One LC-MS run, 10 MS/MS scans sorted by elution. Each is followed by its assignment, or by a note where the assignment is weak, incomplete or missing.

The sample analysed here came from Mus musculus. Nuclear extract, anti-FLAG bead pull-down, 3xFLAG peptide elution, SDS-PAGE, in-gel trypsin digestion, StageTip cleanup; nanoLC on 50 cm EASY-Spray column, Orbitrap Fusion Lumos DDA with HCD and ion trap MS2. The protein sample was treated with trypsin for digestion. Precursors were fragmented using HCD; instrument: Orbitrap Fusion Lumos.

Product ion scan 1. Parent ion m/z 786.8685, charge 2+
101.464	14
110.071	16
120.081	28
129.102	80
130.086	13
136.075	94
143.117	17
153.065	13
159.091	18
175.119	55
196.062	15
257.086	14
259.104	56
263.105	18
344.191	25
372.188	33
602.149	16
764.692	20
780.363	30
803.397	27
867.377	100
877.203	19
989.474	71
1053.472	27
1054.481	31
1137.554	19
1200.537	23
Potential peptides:
#1 GSNLFWSGM(ox)GGSISR via the M+1 peak - fair, 80%
Fragment assignments:
101.464	14	n/a
110.071	16	n/a
120.081	28	Imm-F
129.102	80	n/a
130.086	13	n/a
136.075	94	n/a
143.117	17	n/a
153.065	13	n/a
159.091	18	Imm-W
175.119	55	y1
196.062	15	n/a
257.086	14	n/a
259.104	56	b3
263.105	18	n/a
344.191	25	a4
372.188	33	b4
602.149	16	n/a
764.692	20	n/a
780.363	30	y8
803.397	27	y9-CH4SO
867.377	100	n/a
877.203	19	n/a
989.474	71	y10-CH4SO
1053.472	27	y10
1054.481	31	y10 iso1
1137.554	19	n/a
1200.537	23	y11

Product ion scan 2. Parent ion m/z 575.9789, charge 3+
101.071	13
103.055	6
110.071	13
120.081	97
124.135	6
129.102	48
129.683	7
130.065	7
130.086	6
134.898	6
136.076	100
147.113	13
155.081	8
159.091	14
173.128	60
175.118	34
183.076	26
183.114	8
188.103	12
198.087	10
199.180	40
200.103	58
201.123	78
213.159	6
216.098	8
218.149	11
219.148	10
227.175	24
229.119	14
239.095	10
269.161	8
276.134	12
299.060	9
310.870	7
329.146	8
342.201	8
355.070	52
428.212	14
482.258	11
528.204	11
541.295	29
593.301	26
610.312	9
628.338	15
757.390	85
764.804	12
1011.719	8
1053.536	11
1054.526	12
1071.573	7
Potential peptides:
#1 AQEVLINTVFQTYAK via the M+1 peak - firm, 99%
Elemental formula: C79H125N19O24 | Organism: Mus musculus
Fragment assignments:
101.071	13	Imm-Q
103.055	6	n/a
110.071	13	n/a
120.081	97	Imm-F
124.135	6	n/a
129.102	48	y1-H2O
129.683	7	n/a
130.065	7	n/a
130.086	6	y1-NH3
134.898	6	n/a
136.076	100	Imm-Y
147.113	13	y1
155.081	8	n/a
159.091	14	n/a
173.128	60	n/a
175.118	34	n/a
183.076	26	b2-NH3
183.114	8	n/a
188.103	12	int(NT-CO)
198.087	10	int(NT-H2O)
199.180	40	int(LI-CO)
200.103	58	b2
201.123	78	y2-NH3
213.159	6	int(VL)
216.098	8	int(NT)
218.149	11	y2
219.148	10	n/a
227.175	24	int(LI)
229.119	14	int(EV)
239.095	10	n/a
269.161	8	n/a
276.134	12	int(FQ)
299.060	9	n/a
310.870	7	n/a
329.146	8	b3
342.201	8	int(EVL)
355.070	52	n/a
428.212	14	b4
482.258	11	y4
528.204	11	n/a
541.295	29	b5
593.301	26	y5-NH3
610.312	9	y5
628.338	15	n/a
757.390	85	y6
764.804	12	n/a
1011.719	8	n/a
1053.536	11	y9-H2O
1054.526	12	y9-NH3
1071.573	7	n/a

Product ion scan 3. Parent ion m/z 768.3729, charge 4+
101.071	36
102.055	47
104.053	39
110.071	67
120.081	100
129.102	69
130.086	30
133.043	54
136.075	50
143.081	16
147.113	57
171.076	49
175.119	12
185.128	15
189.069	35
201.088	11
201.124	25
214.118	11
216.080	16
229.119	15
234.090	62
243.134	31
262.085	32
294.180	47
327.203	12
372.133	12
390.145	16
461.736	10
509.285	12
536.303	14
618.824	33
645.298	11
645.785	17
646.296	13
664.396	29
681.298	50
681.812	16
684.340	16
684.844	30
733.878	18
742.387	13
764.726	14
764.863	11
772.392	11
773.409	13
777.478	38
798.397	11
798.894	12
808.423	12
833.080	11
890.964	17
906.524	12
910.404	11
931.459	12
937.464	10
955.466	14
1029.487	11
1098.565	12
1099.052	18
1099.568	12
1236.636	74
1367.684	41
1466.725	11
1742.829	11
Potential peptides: unidentified

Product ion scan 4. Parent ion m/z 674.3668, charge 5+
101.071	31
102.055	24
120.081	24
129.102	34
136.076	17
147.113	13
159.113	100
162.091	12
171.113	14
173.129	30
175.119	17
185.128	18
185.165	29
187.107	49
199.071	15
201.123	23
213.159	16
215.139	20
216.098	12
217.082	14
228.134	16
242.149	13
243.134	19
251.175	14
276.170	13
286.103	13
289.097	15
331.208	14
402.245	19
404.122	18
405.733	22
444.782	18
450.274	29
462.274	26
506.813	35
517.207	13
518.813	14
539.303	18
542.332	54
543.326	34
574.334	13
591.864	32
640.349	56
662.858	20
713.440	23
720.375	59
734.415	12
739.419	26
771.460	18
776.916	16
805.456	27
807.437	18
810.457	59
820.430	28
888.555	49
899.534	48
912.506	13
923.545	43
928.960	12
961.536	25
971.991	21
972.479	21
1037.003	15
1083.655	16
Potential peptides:
#1 SVFKPIVQIAVIESSESLDC(cam)QLLAVTHAGVR via the M+1 peak - firm, 99%
Elemental formula: C149H248N40O46S | Organism: Mus musculus
Fragment assignments:
101.071	31	Imm-Q
102.055	24	Imm-E
120.081	24	Imm-F
129.102	34	n/a
136.076	17	n/a
147.113	13	n/a
159.113	100	a2
162.091	12	n/a
171.113	14	int(AV)
173.129	30	int(SL-CO)
175.119	17	y1
185.128	18	int(IA)
185.165	29	int(IV-CO)
187.107	49	b2
199.071	15	int(ES-H2O)
201.123	23	int(SL)
213.159	16	int(IV)
215.139	20	int(IE-CO)
216.098	12	n/a
217.082	14	int(ES)
228.134	16	int(VQ)
242.149	13	int(QI)
243.134	19	int(IE)
251.175	14	n/a
276.170	13	int(FK)
286.103	13	n/a
289.097	15	int(C(cam)Q)
331.208	14	y3
402.245	19	y4
404.122	18	int(DC(cam)Q)
405.733	22	y8(2+)
444.782	18	n/a
450.274	29	b8(2+)
462.274	26	b4
506.813	35	b9(2+)
517.207	13	int(LDC(cam)Q)
518.813	14	y10(2+)
539.303	18	y5
542.332	54	b10(2+)
543.326	34	n/a
574.334	13	y11-NH3(2+)
591.864	32	b11(2+)
640.349	56	y6
662.858	20	y12(2+)
713.440	23	n/a
720.375	59	y13(2+)
734.415	12	n/a
739.419	26	y7
771.460	18	n/a
776.916	16	y14(2+)
805.456	27	n/a
807.437	18	n/a
810.457	59	y8
820.430	28	y15(2+)
888.555	49	n/a
899.534	48	b8
912.506	13	n/a
923.545	43	y9
928.960	12	n/a
961.536	25	n/a
971.991	21	y18(2+)
972.479	21	n/a
1037.003	15	n/a
1083.655	16	b10

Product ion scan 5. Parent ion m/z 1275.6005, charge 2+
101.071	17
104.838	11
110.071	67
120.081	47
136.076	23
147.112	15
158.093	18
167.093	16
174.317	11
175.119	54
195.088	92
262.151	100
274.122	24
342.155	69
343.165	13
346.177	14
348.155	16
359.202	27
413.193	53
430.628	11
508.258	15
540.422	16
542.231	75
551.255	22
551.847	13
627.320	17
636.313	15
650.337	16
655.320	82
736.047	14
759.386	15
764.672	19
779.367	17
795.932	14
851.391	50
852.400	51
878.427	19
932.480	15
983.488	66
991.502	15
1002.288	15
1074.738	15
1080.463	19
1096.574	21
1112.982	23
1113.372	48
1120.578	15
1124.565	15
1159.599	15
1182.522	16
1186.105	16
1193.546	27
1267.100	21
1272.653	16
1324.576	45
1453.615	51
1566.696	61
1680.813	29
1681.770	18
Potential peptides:
#1 GHFAELSQLLEMLNDSQYNPSR via the M+1 peak - firm, 99%
Elemental formula: C110H169N31O37S | Organism: Mus musculus
Fragment assignments:
101.071	17	Imm-Q
104.838	11	n/a
110.071	67	Imm-H
120.081	47	Imm-F
136.076	23	Imm-Y
147.112	15	n/a
158.093	18	y1-NH3
167.093	16	a2
174.317	11	n/a
175.119	54	y1
195.088	92	b2
262.151	100	y2
274.122	24	n/a
342.155	69	b3
343.165	13	n/a
346.177	14	n/a
348.155	16	int(FAE)
359.202	27	y3
413.193	53	b4
430.628	11	n/a
508.258	15	n/a
540.422	16	n/a
542.231	75	b5
551.255	22	n/a
551.847	13	n/a
627.320	17	a6
636.313	15	y5
650.337	16	n/a
655.320	82	b6
736.047	14	n/a
759.386	15	n/a
764.672	19	n/a
779.367	17	n/a
795.932	14	n/a
851.391	50	y7
852.400	51	b8-H2O
878.427	19	n/a
932.480	15	n/a
983.488	66	b9
991.502	15	n/a
1002.288	15	n/a
1074.738	15	n/a
1080.463	19	y9
1096.574	21	b10
1112.982	23	n/a
1113.372	48	n/a
1120.578	15	n/a
1124.565	15	n/a
1159.599	15	n/a
1182.522	16	n/a
1186.105	16	n/a
1193.546	27	y10
1267.100	21	n/a
1272.653	16	n/a
1324.576	45	y11
1453.615	51	y12
1566.696	61	y13
1680.813	29	b15-H2O
1681.770	18	b15-NH3

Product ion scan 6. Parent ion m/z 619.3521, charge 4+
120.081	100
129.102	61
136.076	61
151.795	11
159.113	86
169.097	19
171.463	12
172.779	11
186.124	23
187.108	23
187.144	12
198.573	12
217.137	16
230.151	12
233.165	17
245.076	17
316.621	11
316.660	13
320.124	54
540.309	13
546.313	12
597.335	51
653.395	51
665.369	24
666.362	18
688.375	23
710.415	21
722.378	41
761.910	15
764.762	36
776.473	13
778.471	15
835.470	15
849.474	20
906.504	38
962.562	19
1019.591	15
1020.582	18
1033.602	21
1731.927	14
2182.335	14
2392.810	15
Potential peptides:
#1 SVKPQILSVFGDIALAIGGEFK(cam)K - speculative, 30%
#2 SVKPQILSVFGDIALAIGGE(cam)FKK - speculative, 10%
Fragment assignments (top candidate):
120.081	100	Imm-F
129.102	61	y1-H2O
136.076	61	n/a
151.795	11	n/a
159.113	86	a2
169.097	19	b2-H2O
171.463	12	n/a
172.779	11	n/a
186.124	23	n/a
187.108	23	b2
187.144	12	n/a
198.573	12	n/a
217.137	16	n/a
230.151	12	n/a
233.165	17	n/a
245.076	17	n/a
316.621	11	n/a
316.660	13	n/a
320.124	54	int(FGD)
540.309	13	b5
546.313	12	n/a
597.335	51	n/a
653.395	51	b6
665.369	24	y5
666.362	18	n/a
688.375	23	y13(2+)
710.415	21	n/a
722.378	41	y6
761.910	15	y14(2+)
764.762	36	n/a
776.473	13	n/a
778.471	15	n/a
835.470	15	y7
849.474	20	n/a
906.504	38	y8
962.562	19	n/a
1019.591	15	y9
1020.582	18	n/a
1033.602	21	n/a
1731.927	14	n/a
2182.335	14	n/a
2392.810	15	n/a

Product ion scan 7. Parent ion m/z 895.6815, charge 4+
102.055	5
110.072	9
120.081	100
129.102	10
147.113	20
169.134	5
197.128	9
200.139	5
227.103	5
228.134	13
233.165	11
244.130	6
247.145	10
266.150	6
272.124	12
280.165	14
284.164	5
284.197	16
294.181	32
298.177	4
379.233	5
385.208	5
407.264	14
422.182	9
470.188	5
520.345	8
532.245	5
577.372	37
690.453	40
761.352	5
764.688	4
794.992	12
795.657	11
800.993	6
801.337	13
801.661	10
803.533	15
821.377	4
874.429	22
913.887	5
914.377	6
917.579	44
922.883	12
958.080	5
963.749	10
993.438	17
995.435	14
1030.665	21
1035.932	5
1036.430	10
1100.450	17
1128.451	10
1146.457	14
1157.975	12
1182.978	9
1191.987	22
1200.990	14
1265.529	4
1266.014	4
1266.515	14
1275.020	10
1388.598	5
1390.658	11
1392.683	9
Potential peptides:
#1 EATSHFQESEPFSHTEPEENSFLNLLGLIFK via the M+2 peak - fair, 80%
#2 EATSHFQESEPFSHTEPEEN(deam)SFLNLLGLIFK via the M+1 peak - speculative, 20%
Organism: Mus musculus
Fragment assignments (top candidate):
102.055	5	a1
110.072	9	Imm-H
120.081	100	Imm-F
129.102	10	y1-H2O
147.113	20	y1
169.134	5	n/a
197.128	9	n/a
200.139	5	int(LN-CO)
227.103	5	int(EP)
228.134	13	int(LN)
233.165	11	n/a
244.130	6	n/a
247.145	10	n/a
266.150	6	n/a
272.124	12	n/a
280.165	14	n/a
284.164	5	n/a
284.197	16	int(LLG)
294.181	32	y2
298.177	4	n/a
379.233	5	n/a
385.208	5	n/a
407.264	14	y3
422.182	9	n/a
470.188	5	int(PEEN)
520.345	8	y4
532.245	5	n/a
577.372	37	y5
690.453	40	y6
761.352	5	n/a
764.688	4	n/a
794.992	12	n/a
795.657	11	n/a
800.993	6	b21(3+)
801.337	13	b7
801.661	10	n/a
803.533	15	y7
821.377	4	n/a
874.429	22	n/a
913.887	5	b16-H2O(2+)
914.377	6	b16-NH3(2+)
917.579	44	y8
922.883	12	b16(2+)
958.080	5	n/a
963.749	10	n/a
993.438	17	n/a
995.435	14	n/a
1030.665	21	y9
1035.932	5	b18(2+)
1036.430	10	b18(2+) iso1
1100.450	17	b19(2+)
1128.451	10	b10-H2O
1146.457	14	b10
1157.975	12	n/a
1182.978	9	n/a
1191.987	22	b21-H2O(2+)
1200.990	14	b21(2+)
1265.529	4	b22-H2O(2+)
1266.014	4	b22-NH3(2+)
1266.515	14	b22-NH3(2+) iso1
1275.020	10	n/a
1388.598	5	n/a
1390.658	11	n/a
1392.683	9	n/a

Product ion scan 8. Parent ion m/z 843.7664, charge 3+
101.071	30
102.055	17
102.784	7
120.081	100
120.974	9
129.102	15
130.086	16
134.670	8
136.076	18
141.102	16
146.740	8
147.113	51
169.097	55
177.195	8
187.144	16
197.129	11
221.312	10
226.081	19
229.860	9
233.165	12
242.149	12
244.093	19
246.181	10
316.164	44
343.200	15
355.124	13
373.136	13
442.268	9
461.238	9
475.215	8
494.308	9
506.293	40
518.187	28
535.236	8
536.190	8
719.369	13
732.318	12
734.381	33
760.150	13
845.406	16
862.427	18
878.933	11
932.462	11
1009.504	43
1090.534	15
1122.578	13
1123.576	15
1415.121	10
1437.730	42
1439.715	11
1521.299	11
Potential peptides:
#1 ENEYLTLQVPAFLFQNNPYVK via the M+2 peak - firm, 99%
Elemental formula: C119H175N27O34 | Organism: Mus musculus
Fragment assignments:
101.071	30	Imm-Q
102.055	17	a1
102.784	7	n/a
120.081	100	Imm-F
120.974	9	n/a
129.102	15	y1-H2O
130.086	16	y1-NH3
134.670	8	n/a
136.076	18	Imm-Y
141.102	16	int(PA-CO)
146.740	8	n/a
147.113	51	y1
169.097	55	int(PA)
177.195	8	n/a
187.144	16	n/a
197.129	11	int(VP)
221.312	10	n/a
226.081	19	b2-H2O
229.860	9	n/a
233.165	12	n/a
242.149	12	int(LQ)
244.093	19	b2
246.181	10	y2
316.164	44	int(PAF)
343.200	15	n/a
355.124	13	b3-H2O
373.136	13	b3
442.268	9	n/a
461.238	9	n/a
475.215	8	n/a
494.308	9	n/a
506.293	40	y4
518.187	28	b4-H2O
535.236	8	n/a
536.190	8	b4
719.369	13	y12(2+)
732.318	12	b6-H2O
734.381	33	y6
760.150	13	n/a
845.406	16	b7-H2O
862.427	18	y7
878.933	11	n/a
932.462	11	n/a
1009.504	43	y8
1090.534	15	b9
1122.578	13	y9
1123.576	15	y9 iso1
1415.121	10	n/a
1437.730	42	y12
1439.715	11	n/a
1521.299	11	n/a

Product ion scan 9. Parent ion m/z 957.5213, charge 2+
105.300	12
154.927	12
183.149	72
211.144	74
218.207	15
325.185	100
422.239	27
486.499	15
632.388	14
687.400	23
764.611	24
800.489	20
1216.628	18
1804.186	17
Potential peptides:
#1 (+26)-LANPLYTEWILEAVQK - tentative, 40%
Fragment assignments:
105.300	12	n/a
154.927	12	n/a
183.149	72	a2
211.144	74	b2
218.207	15	n/a
325.185	100	b3
422.239	27	b4
486.499	15	n/a
632.388	14	n/a
687.400	23	y6
764.611	24	n/a
800.489	20	y7
1216.628	18	n/a
1804.186	17	n/a

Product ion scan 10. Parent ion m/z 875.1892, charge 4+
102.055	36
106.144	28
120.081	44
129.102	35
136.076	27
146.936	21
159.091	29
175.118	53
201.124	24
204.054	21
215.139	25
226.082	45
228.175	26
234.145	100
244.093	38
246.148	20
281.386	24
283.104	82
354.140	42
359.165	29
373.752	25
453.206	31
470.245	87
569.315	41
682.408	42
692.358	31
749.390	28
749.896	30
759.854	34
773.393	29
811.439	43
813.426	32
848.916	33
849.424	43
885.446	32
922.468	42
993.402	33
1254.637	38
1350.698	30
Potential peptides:
#1 ENGAVDIIKEVIEENFAELEDQSLEIVSAHR via the M+1 peak - fair, 80%
#2 ENGAVDIIKEVIEEN(deam)FAELEDQSLEIVSAHR - speculative, 10%
Organism: Mus musculus
Fragment assignments (top candidate):
102.055	36	a1
106.144	28	n/a
120.081	44	Imm-F
129.102	35	n/a
136.076	27	n/a
146.936	21	n/a
159.091	29	n/a
175.118	53	y1
201.124	24	int(SL)
204.054	21	n/a
215.139	25	n/a
226.082	45	b2-H2O
228.175	26	n/a
234.145	100	n/a
244.093	38	b2
246.148	20	n/a
281.386	24	n/a
283.104	82	b3-H2O
354.140	42	b4-H2O
359.165	29	n/a
373.752	25	n/a
453.206	31	b5-H2O
470.245	87	y4
569.315	41	y5
682.408	42	y6
692.358	31	y12(2+)
749.390	28	n/a
749.896	30	n/a
759.854	34	n/a
773.393	29	n/a
811.439	43	y7
813.426	32	y14(2+)
848.916	33	y15(2+)
849.424	43	y15(2+) iso1
885.446	32	n/a
922.468	42	y16(2+)
993.402	33	n/a
1254.637	38	y11
1350.698	30	n/a